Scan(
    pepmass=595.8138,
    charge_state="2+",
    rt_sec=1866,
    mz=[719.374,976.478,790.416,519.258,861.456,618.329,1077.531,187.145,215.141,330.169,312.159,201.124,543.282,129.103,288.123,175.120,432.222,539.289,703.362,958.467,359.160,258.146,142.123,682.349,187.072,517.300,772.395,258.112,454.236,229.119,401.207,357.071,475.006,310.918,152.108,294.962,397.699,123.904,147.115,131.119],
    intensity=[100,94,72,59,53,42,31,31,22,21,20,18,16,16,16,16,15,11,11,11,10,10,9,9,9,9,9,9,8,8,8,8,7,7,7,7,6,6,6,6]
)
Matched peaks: 175.120 = y1+, 187.072 = internal DA, 187.145 = a2+, 201.124 = internal TV, 215.141 = b2+, 258.112 = internal DAA, 288.123 = internal TDA, 312.159 = b3-H2O+, 330.169 = b3+, 359.160 = internal TDAA, 401.207 = b4+, 432.222 = y4+, 454.236 = b5-H2O+, 519.258 = y5+, 618.329 = y6+, 719.374 = y7+, 772.395 = y8-H2O+, 790.416 = y8+, 861.456 = y9+, 958.467 = y10-H2O+, 976.478 = y10+, 1077.531 = y11+
Top hit: LTDAATVSGAER
Confidence: 90%
Mods: none
Elemental formula: C48H83N15O20
Mass error: +16.1 ppm
Taxon: Homo sapiens
Order taken from the database: G9-E11

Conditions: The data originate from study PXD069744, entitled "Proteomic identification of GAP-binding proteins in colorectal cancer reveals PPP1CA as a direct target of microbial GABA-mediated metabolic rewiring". Species of origin: Homo sapiens. The protease used was trypsin. The instrument was Orbitrap Fusion Lumos, and the fragmentation method was HCD.